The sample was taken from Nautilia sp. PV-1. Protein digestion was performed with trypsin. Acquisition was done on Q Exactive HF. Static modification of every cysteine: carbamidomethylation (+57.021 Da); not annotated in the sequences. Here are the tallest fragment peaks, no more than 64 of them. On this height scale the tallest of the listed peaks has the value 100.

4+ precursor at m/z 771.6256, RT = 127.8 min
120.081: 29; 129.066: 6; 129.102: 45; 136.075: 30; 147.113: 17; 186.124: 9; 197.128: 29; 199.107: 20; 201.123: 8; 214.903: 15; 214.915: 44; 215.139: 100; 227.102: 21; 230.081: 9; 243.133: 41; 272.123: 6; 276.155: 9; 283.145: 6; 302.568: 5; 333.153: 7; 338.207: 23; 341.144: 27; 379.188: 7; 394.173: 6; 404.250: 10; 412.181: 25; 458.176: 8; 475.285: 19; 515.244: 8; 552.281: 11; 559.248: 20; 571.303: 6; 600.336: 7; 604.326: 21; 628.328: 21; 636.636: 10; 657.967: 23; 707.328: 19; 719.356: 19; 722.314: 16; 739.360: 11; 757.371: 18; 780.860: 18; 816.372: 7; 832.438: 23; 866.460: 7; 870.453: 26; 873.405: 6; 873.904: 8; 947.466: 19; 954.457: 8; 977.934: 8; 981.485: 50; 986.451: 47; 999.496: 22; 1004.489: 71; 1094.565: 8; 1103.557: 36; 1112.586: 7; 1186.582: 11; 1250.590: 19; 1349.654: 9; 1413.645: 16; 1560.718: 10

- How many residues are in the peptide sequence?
  Its length is 27 residues.

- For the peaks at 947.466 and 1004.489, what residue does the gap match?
  A gap of 57.023 fits glycine (G), residue mass 57.021.

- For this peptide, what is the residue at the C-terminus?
  K, that is, lysine.

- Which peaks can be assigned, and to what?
  147.113  y1+ +K
276.155  y2+ +E
404.250  y3+ +K
475.285  y4+ +A
604.326  y5+ +E
719.356  y6+ +D
832.438  y7+ +L
947.466  y8+ +D
1004.489  y9+ +G
1103.557  y10+ +V
552.281  y10++
1250.590  y11+ +M[Oxidation]
1413.645  y12+ +Y
707.328  y12++
1560.718  y13+ +F
780.860  y13++
873.405  y15++ +NA
986.451  y17++ +PE
657.967  y17+++
739.360  y26++++
243.133  b2+ +EI
999.496  b9+
1112.586  b10+ +L
129.102  y1-H2O+
1349.654  y12-CH4SO+
954.457  y17-CH4SO++
977.934  y17-NH3++
338.207  b3-H2O+
866.460  b8-H2O+
981.485  b9-H2O+
1094.565  b10-H2O+
215.139  a2+
186.124  internal GK
199.107  internal PE-CO
227.102  internal PE
272.123  internal VGD
333.153  internal NAF
341.144  internal PEN
412.181  internal PENA
458.176  internal FYM[Oxidation]
559.248  internal PENAF
722.314  internal PENAFY
120.081  immonium F
136.075  immonium Y
873.904  y15++ 13C

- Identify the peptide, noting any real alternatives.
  {"EILEGKVDDLPENAFYM[Oxidation]VGDLDEAKEK": "near certain"}